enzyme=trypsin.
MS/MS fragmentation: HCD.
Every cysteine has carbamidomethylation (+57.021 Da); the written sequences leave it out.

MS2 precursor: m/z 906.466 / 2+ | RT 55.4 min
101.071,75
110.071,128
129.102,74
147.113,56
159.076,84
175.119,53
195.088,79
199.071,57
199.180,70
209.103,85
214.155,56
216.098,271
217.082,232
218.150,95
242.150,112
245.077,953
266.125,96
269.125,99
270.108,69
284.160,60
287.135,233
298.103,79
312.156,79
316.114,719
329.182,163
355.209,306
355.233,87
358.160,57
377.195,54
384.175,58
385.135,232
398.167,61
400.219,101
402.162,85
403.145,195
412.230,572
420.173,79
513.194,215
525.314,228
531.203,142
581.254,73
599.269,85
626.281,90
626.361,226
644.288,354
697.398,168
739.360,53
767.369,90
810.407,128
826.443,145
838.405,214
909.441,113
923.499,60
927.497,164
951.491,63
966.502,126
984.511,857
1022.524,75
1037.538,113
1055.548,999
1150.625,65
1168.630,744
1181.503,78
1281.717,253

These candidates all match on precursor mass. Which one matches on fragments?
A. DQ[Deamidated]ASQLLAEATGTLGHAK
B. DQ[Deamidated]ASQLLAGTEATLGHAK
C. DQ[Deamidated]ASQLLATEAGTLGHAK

B

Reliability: very strong, 99%
Peak labels:
mz,ion
101.071,imm Q
110.071,imm H
129.102,y1-H2O
147.113,y1
159.076,internal-AS
195.088,internal-GH
209.103,internal-HA
214.155,internal-QL-CO
216.098,internal-SQ
217.082,a2
218.150,y2
242.150,internal-QL
245.077,b2
266.125,internal-GHA
269.125,internal-ASQ-H2O
287.135,internal-ASQ
298.103,b3-H2O
316.114,b3
329.182,internal-SQL
355.209,y3
355.233,internal-QLL
385.135,b4-H2O
400.219,internal-ASQL
403.145,b4
412.230,y4
513.194,b5-H2O
525.314,y5
531.203,b5
626.281,b6-H2O
626.361,y6
644.288,b6
697.398,y7
739.360,b7-H2O
826.443,y8
927.497,y9
966.502,y10-H2O
984.511,y10
1037.538,y11-H2O
1055.548,y11
1150.625,y12-H2O
1168.630,y12
1281.717,y13